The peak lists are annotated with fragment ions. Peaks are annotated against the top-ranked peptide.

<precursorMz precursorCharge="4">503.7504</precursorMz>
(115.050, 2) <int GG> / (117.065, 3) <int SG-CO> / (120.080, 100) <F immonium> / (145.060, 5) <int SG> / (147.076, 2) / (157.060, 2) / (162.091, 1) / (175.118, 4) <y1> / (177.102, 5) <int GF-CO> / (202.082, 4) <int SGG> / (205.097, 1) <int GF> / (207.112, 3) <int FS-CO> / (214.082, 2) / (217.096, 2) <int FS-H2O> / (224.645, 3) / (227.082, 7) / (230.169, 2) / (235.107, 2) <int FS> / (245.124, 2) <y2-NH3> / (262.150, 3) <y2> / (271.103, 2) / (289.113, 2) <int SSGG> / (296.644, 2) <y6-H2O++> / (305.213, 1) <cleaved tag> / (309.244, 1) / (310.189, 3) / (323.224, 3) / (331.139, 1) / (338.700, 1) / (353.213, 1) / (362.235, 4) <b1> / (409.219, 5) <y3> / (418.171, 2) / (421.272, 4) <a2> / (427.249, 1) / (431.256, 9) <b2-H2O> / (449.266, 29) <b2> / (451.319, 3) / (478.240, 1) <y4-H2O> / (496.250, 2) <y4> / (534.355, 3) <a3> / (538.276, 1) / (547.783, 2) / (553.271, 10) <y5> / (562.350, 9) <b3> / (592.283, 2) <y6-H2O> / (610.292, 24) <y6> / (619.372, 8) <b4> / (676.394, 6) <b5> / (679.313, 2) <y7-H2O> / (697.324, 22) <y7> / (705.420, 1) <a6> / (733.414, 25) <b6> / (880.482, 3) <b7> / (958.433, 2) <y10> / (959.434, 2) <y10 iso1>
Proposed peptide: (tmtpro)-GSLGGGFSSGGFSGGSFSR
Certainty: 99%
Elemental formula: C81[13C]7H131N23[15N]2O29
Calculated mass: 2010.9720 Da
Bond coverage: 15 of 18
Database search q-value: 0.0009
Protein's organism: Homo sapiens
Neutral mass: 2010.972 Da

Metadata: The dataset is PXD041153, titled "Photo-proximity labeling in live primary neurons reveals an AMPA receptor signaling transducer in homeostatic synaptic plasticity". The origin of the sample is Rattus norvegicus. The sample: material: primary neurons. The protease here was trypsin. The mass spectrometer used for acquisition was Orbitrap Exploris 480. Note that fragments of known charge are reported as if singly charged.